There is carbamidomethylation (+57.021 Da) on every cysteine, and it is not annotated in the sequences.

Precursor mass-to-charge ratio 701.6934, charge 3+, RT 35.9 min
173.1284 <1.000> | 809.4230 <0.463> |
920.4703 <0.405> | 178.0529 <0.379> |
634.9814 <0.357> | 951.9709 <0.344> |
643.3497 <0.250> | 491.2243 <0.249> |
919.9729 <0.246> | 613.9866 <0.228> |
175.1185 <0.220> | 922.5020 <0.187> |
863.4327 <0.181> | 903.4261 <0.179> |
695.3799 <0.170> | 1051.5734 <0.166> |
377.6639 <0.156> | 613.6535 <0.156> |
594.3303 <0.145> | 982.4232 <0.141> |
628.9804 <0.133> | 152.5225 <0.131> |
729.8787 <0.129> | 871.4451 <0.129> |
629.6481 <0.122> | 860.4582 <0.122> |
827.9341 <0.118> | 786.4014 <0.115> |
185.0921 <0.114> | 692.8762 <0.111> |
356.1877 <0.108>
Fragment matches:
- y1, 175.12
- y4, 594.33
- y5, 695.38
- y6, 809.42
- y7, 922.50
- y12++, 729.88
- y13++, 786.40
- y16++, 951.97
- y16+++, 634.98
- y16-CH4SO++, 919.97
- a2, 173.13
- y16-CH4SO++ isotope, 920.47
Plausible peptides: {"SLPSM[Oxidation]LGHDVQINTQYKR": "90%"}
Monoisotopic mass: 2102.0579 Da
Explained intensity: 54%
Backbone bonds with an ion: 8 of 17
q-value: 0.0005
From protein: Rieske domain-containing protein (ASPBRDRAFT_43625, A0A1L9UKJ0)

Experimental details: The sample originates from Aspergillus brasiliensis CBS 101740. The protein sample was treated with trypsin for digestion. The data come from Q Exactive HF.